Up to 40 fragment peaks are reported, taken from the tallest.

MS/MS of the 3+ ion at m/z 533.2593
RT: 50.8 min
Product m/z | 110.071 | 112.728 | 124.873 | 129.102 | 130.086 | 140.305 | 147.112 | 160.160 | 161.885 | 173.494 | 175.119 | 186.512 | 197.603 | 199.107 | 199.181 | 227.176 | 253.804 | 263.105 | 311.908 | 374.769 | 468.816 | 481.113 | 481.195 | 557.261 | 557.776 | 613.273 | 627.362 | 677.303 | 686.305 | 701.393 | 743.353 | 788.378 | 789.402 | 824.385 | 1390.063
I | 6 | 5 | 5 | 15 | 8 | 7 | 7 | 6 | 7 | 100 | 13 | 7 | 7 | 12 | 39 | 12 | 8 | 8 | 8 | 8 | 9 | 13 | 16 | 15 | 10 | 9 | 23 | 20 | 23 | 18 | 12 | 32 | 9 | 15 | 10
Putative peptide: IIEESTHC[Carboxymethyl]GPQAVR (confidence 90%)
Chemical formula: C66H108N20O24S
Share of listed intensity explained: 37%
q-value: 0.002
From protein: DNA-directed RNA polymerase I subunit RPA1 (POLR1A, O95602)
Protein's organism: Homo sapiens
Measured neutral mass: 1596.756 Da
Fragment assignments:
110.071 → immonium H
175.119 → y(1)+
199.181 → a(2)+
227.176 → b(2)+
557.261 → y(10)++
613.273 → y(11)-NH3++
627.362 → y(6)+
677.303 → y(12)-H2O++
686.305 → y(12)++
788.378 → y(7)+

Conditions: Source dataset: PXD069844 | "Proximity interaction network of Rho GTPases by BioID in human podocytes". Sampled organism(s): Homo sapiens. The sample: material: immortalized podocytes, streptavidin pulldown. For digestion, trypsin was used. Run on Orbitrap Fusion.